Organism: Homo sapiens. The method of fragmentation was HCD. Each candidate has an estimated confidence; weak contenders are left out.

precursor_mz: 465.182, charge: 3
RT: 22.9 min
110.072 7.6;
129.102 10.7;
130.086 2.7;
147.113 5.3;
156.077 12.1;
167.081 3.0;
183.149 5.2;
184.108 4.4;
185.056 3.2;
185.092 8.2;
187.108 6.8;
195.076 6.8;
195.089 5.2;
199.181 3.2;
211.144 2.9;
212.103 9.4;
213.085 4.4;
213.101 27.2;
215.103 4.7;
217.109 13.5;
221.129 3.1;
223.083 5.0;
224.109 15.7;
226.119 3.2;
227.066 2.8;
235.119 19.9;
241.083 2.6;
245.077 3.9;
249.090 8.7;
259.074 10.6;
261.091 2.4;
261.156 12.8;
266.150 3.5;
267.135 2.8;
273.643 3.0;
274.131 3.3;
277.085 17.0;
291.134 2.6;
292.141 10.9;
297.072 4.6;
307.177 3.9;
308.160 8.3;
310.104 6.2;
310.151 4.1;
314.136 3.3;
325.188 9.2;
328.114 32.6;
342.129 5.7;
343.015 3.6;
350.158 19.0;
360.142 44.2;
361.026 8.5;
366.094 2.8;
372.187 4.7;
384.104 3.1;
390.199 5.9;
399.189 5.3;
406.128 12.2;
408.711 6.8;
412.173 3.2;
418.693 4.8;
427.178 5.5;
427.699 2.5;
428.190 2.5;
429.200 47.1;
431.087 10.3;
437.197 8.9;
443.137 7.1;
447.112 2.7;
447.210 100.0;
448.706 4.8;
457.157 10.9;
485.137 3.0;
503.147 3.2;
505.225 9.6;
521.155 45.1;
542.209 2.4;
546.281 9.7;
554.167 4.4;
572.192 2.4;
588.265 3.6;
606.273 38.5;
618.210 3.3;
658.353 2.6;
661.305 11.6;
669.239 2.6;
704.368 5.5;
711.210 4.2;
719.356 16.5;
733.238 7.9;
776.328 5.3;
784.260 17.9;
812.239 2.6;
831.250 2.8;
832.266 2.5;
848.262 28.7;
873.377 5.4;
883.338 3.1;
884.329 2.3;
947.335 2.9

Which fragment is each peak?
156.077: y1 +H
213.101: y2 +G
350.158: y3 +H
447.210: y4 +P
224.109: y4^2+
546.281: y5 +V
273.643: y5^2+
661.305: y6 +D
776.328: y7 +D
437.197: y8^2+ +P
277.085: b2 +M(ox)E
406.128: b3 +E
521.155: b4 +D
618.210: b5 +P
733.238: b6 +D
848.262: b7 +D
947.335: b8 +V
195.089: y2-H2O
429.200: y4-H2O
428.190: y8-H2O^2+
213.085: b2-CH4SO
259.074: b2-H2O
342.129: b3-CH4SO
457.157: b4-CH4SO
503.147: b4-H2O
669.239: b6-CH4SO
784.260: b7-CH4SO
883.338: b8-CH4SO
249.090: a2
292.141: internal PHG
328.114: internal DPD
443.137: internal DPDD
110.072: Imm-H

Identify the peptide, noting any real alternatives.
M(ox)EEDPDDVPHGH
Estimated confidence: near certain, 99%
Apparently also in the isolation window: NPLTDENK/2 at m/z 465.73, with y1 147.113, b2 212.103, y2 261.156, b3 325.188, y3 390.199, y4 505.225, y5 606.273, y6 719.356